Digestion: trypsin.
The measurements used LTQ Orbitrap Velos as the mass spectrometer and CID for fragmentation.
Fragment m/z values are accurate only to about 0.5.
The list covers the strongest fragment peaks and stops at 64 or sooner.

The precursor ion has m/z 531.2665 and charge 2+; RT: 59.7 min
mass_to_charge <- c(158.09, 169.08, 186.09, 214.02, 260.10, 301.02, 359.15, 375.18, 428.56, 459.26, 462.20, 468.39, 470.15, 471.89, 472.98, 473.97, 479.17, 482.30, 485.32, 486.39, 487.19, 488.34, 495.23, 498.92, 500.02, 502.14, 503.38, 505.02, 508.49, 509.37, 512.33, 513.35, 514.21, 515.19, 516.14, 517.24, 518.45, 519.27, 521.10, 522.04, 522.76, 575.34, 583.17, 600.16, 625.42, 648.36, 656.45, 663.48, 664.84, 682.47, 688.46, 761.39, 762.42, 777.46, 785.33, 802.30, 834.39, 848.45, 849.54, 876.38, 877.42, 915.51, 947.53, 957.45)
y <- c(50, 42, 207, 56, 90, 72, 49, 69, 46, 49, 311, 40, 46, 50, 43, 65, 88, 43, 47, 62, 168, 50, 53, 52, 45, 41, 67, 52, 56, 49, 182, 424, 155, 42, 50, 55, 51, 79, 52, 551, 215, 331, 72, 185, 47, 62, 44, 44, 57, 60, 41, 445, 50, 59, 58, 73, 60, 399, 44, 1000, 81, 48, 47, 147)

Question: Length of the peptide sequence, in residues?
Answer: 9 residues.

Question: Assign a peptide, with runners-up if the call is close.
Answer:
1. NADWLSDLK [confident, 99%]

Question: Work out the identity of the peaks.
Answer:
y2+ 260.10
y3+ 375.18
y4+ 462.20
y5+ 575.34
y6+ 761.39
y7+ 876.38
y8+ 947.53
b2+ 186.09
b3+ 301.02
b4+ 487.19
b5+ 600.16
b7+ 802.30
b8+ 915.51
b2-NH3+ 169.08
b4-NH3+ 470.15
b5-NH3+ 583.17
b7-NH3+ 785.33
a2+ 158.09
p-H2O++ 522.04
b4+ 13C 488.34
y6+ 13C 762.42
y7+ 13C 877.42